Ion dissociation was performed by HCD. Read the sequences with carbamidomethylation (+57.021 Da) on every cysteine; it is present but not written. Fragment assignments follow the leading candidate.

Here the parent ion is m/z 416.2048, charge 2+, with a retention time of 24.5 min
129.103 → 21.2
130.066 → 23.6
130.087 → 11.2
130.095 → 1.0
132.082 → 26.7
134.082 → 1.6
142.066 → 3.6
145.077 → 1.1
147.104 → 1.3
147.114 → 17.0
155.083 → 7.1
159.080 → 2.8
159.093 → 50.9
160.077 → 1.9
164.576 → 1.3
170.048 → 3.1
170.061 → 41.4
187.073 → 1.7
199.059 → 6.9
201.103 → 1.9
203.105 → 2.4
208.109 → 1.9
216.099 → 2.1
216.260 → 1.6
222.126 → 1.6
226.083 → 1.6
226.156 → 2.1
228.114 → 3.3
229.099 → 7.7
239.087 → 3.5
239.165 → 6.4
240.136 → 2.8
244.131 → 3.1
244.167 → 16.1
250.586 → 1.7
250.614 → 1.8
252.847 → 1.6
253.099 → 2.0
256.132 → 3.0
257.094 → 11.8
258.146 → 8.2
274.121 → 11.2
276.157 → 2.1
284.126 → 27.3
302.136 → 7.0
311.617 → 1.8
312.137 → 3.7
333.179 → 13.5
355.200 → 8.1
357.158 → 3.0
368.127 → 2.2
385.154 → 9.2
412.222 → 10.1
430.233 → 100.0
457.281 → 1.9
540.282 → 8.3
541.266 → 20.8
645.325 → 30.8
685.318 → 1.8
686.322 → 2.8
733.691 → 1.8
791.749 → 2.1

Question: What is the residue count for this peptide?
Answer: 7 residues.

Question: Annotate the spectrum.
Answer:
* 147.114 = y1
* 276.157 = y2
* 333.179 = y3
* 430.233 = y4
* 645.325 = y6
* 274.121 = b2
* 129.103 = y1-H2O
* 130.087 = y1-NH3
* 258.146 = y2-H2O
* 412.222 = y4-H2O
* 540.282 = y5-H2O
* 541.266 = y5-NH3
* 385.154 = b3-NH3
* 155.083 = int. PG
* 187.073 = int. GE
* 216.099 = int. SQ
* 284.126 = int. PGE
* 159.093 = imm W

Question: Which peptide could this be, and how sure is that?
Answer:
  WSQPGEK (99%)

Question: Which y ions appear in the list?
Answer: y1, y2, y3, y4 and y6.

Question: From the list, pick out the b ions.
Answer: b2.

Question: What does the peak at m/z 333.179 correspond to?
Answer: m/z: 333.179 | Ion: y3 | Description: the last 3 residues (GEK), charge 1+